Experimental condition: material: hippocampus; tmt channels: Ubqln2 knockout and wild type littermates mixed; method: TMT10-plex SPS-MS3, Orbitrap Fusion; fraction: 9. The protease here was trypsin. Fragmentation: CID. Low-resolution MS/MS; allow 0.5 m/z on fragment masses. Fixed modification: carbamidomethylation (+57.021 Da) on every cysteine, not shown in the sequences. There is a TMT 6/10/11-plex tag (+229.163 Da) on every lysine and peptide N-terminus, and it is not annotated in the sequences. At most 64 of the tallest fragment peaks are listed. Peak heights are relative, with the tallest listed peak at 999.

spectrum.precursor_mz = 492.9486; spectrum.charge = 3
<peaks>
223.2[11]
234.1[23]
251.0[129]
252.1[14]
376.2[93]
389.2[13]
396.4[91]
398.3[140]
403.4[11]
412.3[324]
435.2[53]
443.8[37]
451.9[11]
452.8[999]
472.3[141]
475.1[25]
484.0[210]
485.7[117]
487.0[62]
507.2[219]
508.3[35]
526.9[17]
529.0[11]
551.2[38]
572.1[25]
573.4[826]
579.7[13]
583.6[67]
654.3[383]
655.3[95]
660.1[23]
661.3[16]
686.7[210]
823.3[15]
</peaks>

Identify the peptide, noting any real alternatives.
EVDLHFMK
Assignment confidence: confident

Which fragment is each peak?
376.2 is y1, 507.2 is y2, 654.3 is y3, 396.4 is y4^2, 452.8 is y5^2, 573.4 is b3, 412.3 is b5^2, 485.7 is b6^2, 443.8 is y5-H2O^2, 487.0 is precursor-H2O^3, 508.3 is y2 isotope, 655.3 is y3 isotope

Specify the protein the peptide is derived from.
Sodium-driven chloride bicarbonate exchanger (SLC4A10, Q6U841, Homo sapiens), residues 316 to 323 (shared; other genes: 1).

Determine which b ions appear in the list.
b3, b5 and b6.

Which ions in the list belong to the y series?
y1, y2, y3, y4 and y5.